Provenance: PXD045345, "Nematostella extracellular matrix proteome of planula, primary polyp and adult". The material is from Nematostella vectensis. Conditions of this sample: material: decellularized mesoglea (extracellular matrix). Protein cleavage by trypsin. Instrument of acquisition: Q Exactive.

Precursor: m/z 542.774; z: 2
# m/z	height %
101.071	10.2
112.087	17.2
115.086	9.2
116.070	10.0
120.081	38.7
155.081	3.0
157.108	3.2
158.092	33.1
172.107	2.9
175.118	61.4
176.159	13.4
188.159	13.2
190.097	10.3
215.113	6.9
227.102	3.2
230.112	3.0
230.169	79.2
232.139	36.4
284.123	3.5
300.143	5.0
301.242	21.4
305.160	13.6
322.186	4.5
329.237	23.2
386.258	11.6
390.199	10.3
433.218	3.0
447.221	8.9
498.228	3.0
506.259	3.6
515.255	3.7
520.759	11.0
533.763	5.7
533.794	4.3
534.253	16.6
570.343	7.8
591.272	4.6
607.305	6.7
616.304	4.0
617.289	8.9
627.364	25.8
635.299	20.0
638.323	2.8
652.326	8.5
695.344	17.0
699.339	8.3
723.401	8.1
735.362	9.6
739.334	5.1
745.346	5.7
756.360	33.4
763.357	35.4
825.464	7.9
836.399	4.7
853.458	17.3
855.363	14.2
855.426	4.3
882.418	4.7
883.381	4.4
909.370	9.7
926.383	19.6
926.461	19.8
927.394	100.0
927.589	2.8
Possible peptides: {"[+229.1629]-C[+57.0215]GSTQFR": "secure, 99%"}
Modified residues: a TMT 6/10/11-plex tag on the N-terminus and carbamidomethylation on C1
Backbone bonds with an ion: 6 of 6
Observed mass: 1083.533 Da
Order not shown by the fragments: none
Annotated peaks: {"y1": 175.12, "y2": 322.19, "y5": 638.32, "y6": 695.34, "b1": 390.20, "b2": 447.22, "b3": 534.25, "b4": 635.30, "b5": 763.36, "y1-H2O": 157.11, "y1-NH3": 158.09, "y2-NH3": 305.16, "y3-NH3": 433.22, "b4-H2O": 617.29, "b5-H2O": 745.35, "a3": 506.26, "a4": 607.31, "a5": 735.36, "parent-H2O 2+": 533.76, "imm(Q)": 101.07, "imm(R-NH3)": 112.09, "imm(F)": 120.08, "whole tag": 230.17}